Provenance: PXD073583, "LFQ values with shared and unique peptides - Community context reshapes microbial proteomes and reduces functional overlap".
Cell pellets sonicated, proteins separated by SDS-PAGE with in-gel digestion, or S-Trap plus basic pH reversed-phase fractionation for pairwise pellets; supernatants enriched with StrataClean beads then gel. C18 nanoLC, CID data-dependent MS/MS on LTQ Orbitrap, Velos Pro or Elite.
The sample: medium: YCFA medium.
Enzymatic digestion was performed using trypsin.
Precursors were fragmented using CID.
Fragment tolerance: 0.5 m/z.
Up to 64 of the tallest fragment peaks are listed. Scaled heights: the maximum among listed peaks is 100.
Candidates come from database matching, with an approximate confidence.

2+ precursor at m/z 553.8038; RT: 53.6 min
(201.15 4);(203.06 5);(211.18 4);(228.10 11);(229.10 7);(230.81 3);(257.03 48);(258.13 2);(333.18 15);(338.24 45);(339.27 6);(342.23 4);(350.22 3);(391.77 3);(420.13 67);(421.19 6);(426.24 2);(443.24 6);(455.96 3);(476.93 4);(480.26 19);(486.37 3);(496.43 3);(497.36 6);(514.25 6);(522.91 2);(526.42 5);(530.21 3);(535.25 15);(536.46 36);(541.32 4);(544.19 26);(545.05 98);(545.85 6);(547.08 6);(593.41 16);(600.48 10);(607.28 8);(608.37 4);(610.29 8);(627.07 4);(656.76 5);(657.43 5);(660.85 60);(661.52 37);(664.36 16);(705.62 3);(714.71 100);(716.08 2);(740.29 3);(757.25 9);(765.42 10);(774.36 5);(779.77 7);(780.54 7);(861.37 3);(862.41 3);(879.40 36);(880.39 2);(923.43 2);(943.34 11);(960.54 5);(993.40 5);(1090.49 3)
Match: LNNTALFWK [secure]
Elemental formula: C53H79N13O13
Calculated monoisotopic mass: 1105.5920 Da
Precursor mass error: +0.9 ppm
Backbone bonds with an ion: 7 of 8
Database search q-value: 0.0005
Order not fixed by the main ion series: L1-N2
Assigned peaks:
333.18  y2
480.26  y3
593.41  y4
664.36  y5
765.42  y6
879.40  y7
228.10  b2
342.23  b3
443.24  b4
514.25  b5
774.36  b7
960.54  b8
861.37  y7-H2O
211.18  b2-NH3
426.24  b4-NH3
610.29  b6-NH3
757.25  b7-NH3
943.34  b8-NH3
545.05  parent-H2O++
880.39  y7 13C